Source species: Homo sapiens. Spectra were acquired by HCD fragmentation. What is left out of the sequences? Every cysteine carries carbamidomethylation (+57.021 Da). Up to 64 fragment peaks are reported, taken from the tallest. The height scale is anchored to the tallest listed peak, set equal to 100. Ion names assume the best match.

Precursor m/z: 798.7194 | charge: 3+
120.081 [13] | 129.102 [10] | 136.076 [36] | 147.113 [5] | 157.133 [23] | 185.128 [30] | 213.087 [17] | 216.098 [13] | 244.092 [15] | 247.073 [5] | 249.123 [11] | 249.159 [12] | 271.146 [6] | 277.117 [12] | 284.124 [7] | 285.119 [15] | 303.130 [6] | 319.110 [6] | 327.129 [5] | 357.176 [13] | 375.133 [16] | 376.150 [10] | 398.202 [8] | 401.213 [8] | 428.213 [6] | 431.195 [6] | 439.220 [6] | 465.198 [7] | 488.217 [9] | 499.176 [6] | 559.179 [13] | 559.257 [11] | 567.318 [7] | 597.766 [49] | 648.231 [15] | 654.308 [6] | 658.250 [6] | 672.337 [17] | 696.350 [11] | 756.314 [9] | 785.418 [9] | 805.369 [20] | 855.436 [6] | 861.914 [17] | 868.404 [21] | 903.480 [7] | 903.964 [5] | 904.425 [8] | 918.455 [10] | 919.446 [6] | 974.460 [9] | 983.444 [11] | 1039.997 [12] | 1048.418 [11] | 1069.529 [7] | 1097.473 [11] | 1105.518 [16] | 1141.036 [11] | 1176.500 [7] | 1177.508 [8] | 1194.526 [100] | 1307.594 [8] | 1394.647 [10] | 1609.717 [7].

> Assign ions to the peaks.
mz,ion
147.113,y1
439.220,y3
567.318,y4
696.350,y5
868.404,y7
1097.473,y9
1194.526,y10
597.766,y10²⁺
654.308,y11²⁺
1394.647,y12
805.369,y14²⁺
861.914,y15²⁺
918.455,y16²⁺
1039.997,y18²⁺
1105.518,y19²⁺
1141.036,y20²⁺
185.128,b2
431.195,b4
559.257,b5
672.337,b6
785.418,b7
129.102,y1-H2O
1177.508,y10-NH3
1069.529,b10-H2O
157.133,a2
216.098,int. SQ
244.092,int. DQ
247.073,int. MD
285.119,int. SQS-H2O
303.130,int. SQS
327.129,int. PND
357.176,int. DQL
375.133,int. MDQ
488.217,int. MDQL
499.176,int. PNDGD
136.076,immonium Y

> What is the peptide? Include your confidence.
IAMDQLLSQSLPNDGDEKYEK
Match confidence: firm, 99%

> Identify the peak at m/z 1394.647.
The peak at m/z 1394.647 belongs to y12, i.e. the last 12 residues (SLPNDGDEKYEK), charge 1+.

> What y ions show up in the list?
y1, y3, y4, y5, y7, y9, y10, y11, y12, y14, y15, y16, y18, y19 and y20.

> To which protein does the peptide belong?
Programmed cell death protein 2-like (PDCD2L, Q9BRP1), residues 220 to 240.